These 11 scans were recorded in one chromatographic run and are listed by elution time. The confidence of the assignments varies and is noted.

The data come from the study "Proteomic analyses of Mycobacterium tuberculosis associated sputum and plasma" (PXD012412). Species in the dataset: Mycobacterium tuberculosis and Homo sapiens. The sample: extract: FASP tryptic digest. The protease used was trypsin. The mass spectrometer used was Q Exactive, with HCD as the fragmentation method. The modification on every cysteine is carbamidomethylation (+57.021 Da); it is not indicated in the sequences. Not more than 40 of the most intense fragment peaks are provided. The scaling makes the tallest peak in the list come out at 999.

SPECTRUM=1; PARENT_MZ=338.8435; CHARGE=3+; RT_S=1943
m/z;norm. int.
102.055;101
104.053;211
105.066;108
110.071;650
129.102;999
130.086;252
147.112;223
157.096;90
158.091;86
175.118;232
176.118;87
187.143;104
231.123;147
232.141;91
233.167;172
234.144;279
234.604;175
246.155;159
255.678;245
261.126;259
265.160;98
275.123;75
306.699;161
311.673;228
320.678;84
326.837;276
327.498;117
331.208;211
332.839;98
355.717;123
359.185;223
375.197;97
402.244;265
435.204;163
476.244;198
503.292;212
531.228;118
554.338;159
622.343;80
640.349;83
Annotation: {"147.112": "y1", "234.144": "y2", "129.102": "y1-H2O", "130.086": "y1-NH3", "275.123": "b5-H2O(2+)", "102.055": "a1", "332.839": "precursor-H2O(3+)", "110.071": "H immonium"}
Proposed peptides:
1. EGDKHTLSK (prob. 90%)

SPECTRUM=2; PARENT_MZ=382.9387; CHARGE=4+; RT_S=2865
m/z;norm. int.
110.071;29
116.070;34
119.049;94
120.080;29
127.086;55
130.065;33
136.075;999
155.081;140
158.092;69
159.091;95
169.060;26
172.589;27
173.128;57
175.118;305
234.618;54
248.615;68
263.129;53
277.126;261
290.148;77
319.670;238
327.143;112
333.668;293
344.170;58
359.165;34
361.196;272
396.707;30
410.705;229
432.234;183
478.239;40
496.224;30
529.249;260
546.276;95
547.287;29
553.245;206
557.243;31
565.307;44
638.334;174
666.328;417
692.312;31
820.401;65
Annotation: {"175.118": "y1", "361.196": "y2", "432.234": "y3", "546.276": "y4", "359.165": "b3", "496.224": "b4", "248.615": "b4(2+)", "553.245": "b5", "277.126": "b5(2+)", "666.328": "b6", "333.668": "b6(2+)", "820.401": "b8", "410.705": "b8(2+)", "158.092": "y1-NH3", "344.170": "y2-NH3", "172.589": "y2-NH3(2+)", "529.249": "y4-NH3", "692.312": "y5-NH3", "638.334": "a6", "127.086": "internal PG-CO", "155.081": "internal PG", "110.071": "H immonium", "136.075": "Y immonium", "159.091": "W immonium"}
Proposed peptides:
1. SRDHGLPGYNAWR (prob. 99%)

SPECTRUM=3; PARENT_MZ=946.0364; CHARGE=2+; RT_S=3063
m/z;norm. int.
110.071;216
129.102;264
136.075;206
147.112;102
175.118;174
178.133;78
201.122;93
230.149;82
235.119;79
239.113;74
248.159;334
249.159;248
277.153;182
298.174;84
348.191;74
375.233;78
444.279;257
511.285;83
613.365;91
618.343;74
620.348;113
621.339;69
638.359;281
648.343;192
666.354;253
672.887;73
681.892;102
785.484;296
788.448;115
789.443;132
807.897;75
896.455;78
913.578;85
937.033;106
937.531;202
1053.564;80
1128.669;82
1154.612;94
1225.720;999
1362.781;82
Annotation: {"175.118": "y1", "375.233": "y3", "785.484": "y7", "913.578": "y8", "1128.669": "y10", "1225.720": "y11", "613.365": "y11(2+)", "1362.781": "y12", "681.892": "y12(2+)", "789.443": "y14(2+)", "201.122": "b2", "666.354": "b6", "672.887": "y12-H2O(2+)", "511.285": "b5-H2O", "648.343": "b6-H2O", "638.359": "a6", "937.033": "precursor-H2O(2+)", "937.531": "precursor-NH3(2+)", "235.119": "internal HP", "239.113": "internal TH", "298.174": "internal PLS", "110.071": "H immonium"}
Proposed peptides:
1. LSINTHPSQKPLSITVR (prob. 99%)

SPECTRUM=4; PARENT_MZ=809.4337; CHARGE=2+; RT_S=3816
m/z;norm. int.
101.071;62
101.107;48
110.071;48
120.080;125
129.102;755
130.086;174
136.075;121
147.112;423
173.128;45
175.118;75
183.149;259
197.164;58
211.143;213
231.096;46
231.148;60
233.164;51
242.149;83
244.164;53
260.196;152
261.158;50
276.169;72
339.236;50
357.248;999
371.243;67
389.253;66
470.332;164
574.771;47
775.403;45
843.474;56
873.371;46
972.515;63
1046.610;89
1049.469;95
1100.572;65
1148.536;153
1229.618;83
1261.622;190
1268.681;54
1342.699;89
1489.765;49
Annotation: {"147.112": "y1", "260.196": "y2", "357.248": "y3", "470.332": "y4", "843.474": "y7", "972.515": "y8", "1100.572": "y9", "1229.618": "y10", "1342.699": "y11", "1489.765": "y12", "276.169": "b2", "389.253": "b3", "775.403": "b6", "1049.469": "b8", "1148.536": "b9", "574.771": "b9(2+)", "1261.622": "b10", "129.102": "y1-H2O", "130.086": "y1-NH3", "339.236": "y3-H2O", "371.243": "b3-H2O", "101.107": "a1", "183.149": "internal LP-CO", "211.143": "internal LP", "233.164": "internal FL-CO", "261.158": "internal FL", "101.071": "Q immonium", "120.080": "F immonium"}
Proposed peptides:
1. KFLEQECNVLPLK (prob. 99%)

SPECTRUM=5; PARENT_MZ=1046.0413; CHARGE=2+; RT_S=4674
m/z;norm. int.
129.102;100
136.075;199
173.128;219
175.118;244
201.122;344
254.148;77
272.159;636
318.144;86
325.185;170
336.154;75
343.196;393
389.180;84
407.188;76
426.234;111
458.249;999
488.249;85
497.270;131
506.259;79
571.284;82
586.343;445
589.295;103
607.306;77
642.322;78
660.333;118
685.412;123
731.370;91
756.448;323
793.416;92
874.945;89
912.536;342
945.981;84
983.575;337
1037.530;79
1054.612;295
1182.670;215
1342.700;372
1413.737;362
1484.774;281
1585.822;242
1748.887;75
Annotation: {"175.118": "y1", "458.249": "y3", "586.343": "y4", "685.412": "y5", "756.448": "y6", "912.536": "y8", "983.575": "y9", "1054.612": "y10", "1182.670": "y11", "1342.700": "y12", "1413.737": "y13", "1484.774": "y14", "1585.822": "y15", "793.416": "y15(2+)", "1748.887": "y16", "874.945": "y16(2+)", "945.981": "y18(2+)", "201.122": "b2", "272.159": "b3", "343.196": "b4", "506.259": "b5", "607.306": "b6", "254.148": "b3-H2O", "325.185": "b4-H2O", "488.249": "b5-H2O", "589.295": "b6-H2O", "660.333": "b7-H2O", "731.370": "b8-H2O", "173.128": "a2", "1037.530": "precursor-NH3(2+)", "318.144": "internal AYT-H2O", "336.154": "internal AYT", "407.188": "internal AAYT", "136.075": "Y immonium"}
Proposed peptides:
1. SLAAYTAACQAAGVAVKPWR (prob. 99%)

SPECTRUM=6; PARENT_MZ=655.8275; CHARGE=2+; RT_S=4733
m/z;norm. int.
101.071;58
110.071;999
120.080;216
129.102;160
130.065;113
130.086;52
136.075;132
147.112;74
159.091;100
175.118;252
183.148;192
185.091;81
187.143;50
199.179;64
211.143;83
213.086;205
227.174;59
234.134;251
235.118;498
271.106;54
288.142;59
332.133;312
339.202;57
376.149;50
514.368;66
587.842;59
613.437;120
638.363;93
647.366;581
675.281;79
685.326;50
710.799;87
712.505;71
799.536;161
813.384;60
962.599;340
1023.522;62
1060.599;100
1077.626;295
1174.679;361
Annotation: {"147.112": "y1", "685.326": "y5", "813.384": "y6", "1023.522": "y8", "129.102": "y1-H2O", "130.086": "y1-NH3", "101.071": "Q immonium", "120.080": "F immonium", "136.075": "Y immonium", "159.091": "W immonium"}
Proposed peptides:
1. WTPIQYFNNK (prob. 90%)

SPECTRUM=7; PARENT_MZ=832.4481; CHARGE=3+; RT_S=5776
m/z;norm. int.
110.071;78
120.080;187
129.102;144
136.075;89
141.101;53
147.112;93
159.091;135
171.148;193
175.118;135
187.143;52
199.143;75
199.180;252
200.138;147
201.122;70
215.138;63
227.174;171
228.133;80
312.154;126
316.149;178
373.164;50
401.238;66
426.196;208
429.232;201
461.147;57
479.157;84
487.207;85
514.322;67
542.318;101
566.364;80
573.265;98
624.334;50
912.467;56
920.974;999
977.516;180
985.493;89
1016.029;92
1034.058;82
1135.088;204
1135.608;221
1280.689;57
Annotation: {"175.118": "y1", "1280.689": "y13", "920.974": "y17(2+)", "977.516": "y18(2+)", "1034.058": "y19(2+)", "1135.088": "y21(2+)", "227.174": "b2", "429.232": "b4", "542.318": "b5", "912.467": "y17-NH3(2+)", "199.180": "a2", "401.238": "a4", "514.322": "a5", "201.122": "internal LS", "316.149": "internal LSD", "120.080": "F immonium"}
Proposed peptides:
1. ILSDLLPFCRPGPEGQLAATALR (prob. 90%)

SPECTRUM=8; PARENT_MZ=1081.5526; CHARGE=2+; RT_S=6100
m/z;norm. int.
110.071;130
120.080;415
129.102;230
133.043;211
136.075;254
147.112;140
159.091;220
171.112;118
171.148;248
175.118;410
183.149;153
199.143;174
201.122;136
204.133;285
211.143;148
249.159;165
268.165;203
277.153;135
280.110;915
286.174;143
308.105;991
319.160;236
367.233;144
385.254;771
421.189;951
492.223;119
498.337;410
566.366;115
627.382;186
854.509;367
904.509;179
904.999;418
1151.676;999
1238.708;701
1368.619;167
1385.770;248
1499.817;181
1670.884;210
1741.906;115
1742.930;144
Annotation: {"175.118": "y1", "385.254": "y3", "498.337": "y4", "627.382": "y5", "854.509": "y7", "1151.676": "y10", "1238.708": "y11", "1385.770": "y12", "1499.817": "y13", "1670.884": "y15", "1741.906": "y16", "308.105": "b2", "421.189": "b3", "492.223": "b4", "133.043": "a1", "280.110": "a2", "183.149": "internal LP-CO", "201.122": "internal TV", "211.143": "internal LP", "120.080": "F immonium"}
Proposed peptides:
1. CFLAGNNFSPTVNLELPLR (prob. 99%)

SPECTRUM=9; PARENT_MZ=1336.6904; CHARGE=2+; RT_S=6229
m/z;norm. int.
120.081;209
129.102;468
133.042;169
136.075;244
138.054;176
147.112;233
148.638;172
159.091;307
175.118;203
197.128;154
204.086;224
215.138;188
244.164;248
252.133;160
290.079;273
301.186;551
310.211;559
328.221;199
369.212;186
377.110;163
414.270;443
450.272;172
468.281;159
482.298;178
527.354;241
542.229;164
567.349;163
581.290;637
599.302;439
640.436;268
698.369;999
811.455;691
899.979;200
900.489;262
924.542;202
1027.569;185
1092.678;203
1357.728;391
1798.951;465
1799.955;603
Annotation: {"147.112": "y1", "1798.951": "y17", "899.979": "y17(2+)", "215.138": "b2", "328.221": "b3", "129.102": "y1-H2O", "197.128": "b2-H2O", "310.211": "b3-H2O", "133.042": "C(cam) immonium", "900.489": "y17(2+) M+1", "1799.955": "y17 M+1"}
Proposed peptides:
1. LTLVCESAPGPITMDLTGDLEALKK (prob. 60%)
2. something unlisted (prob. 40%)

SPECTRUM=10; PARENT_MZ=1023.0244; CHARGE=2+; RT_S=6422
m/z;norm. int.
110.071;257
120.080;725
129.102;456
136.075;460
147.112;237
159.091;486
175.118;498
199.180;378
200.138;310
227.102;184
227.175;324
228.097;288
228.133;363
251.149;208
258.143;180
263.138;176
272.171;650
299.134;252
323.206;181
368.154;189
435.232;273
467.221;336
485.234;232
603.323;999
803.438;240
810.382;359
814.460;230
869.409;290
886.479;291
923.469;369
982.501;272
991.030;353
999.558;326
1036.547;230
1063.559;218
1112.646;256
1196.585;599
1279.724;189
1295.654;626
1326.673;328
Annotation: {"175.118": "y1", "603.323": "y5", "803.438": "y7", "1063.559": "y9", "227.175": "b2", "869.409": "b8", "982.501": "b9", "886.479": "y8-CH4SO", "999.558": "y9-CH4SO", "1112.646": "y10-CH4SO", "199.180": "a2", "991.030": "precursor-CH4SO(2+)", "110.071": "H immonium", "120.080": "F immonium"}
Proposed peptides:
1. LLFDGDAHLLM[Oxidation]SIPSPFR (prob. 90%)

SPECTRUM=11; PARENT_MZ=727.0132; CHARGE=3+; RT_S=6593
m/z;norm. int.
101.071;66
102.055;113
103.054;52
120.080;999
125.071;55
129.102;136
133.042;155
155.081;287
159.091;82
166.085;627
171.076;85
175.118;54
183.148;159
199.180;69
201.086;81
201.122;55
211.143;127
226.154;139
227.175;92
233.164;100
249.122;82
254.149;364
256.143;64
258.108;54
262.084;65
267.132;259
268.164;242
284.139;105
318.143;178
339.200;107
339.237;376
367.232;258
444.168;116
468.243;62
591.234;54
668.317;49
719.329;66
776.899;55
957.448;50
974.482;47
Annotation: {"166.085": "y1", "267.132": "y2", "211.143": "b2", "268.164": "b3", "367.232": "b4", "776.899": "b13(2+)", "249.122": "y2-H2O", "183.148": "a2", "339.237": "a4", "155.081": "internal PG", "201.086": "internal EA", "226.154": "internal KP", "254.149": "internal PGV", "256.143": "internal PW-CO", "258.108": "internal QE", "262.084": "internal CT", "284.139": "internal PW", "339.200": "internal PLQ", "444.168": "internal PWC", "468.243": "internal PLQE", "591.234": "internal PWCF", "719.329": "internal PWCFK", "101.071": "Q immonium", "102.055": "E immonium", "120.080": "F immonium", "133.042": "C(cam) immonium", "159.091": "W immonium"}
Proposed peptides:
1. IPGVPWCFKPLQEAECTF (prob. 90%)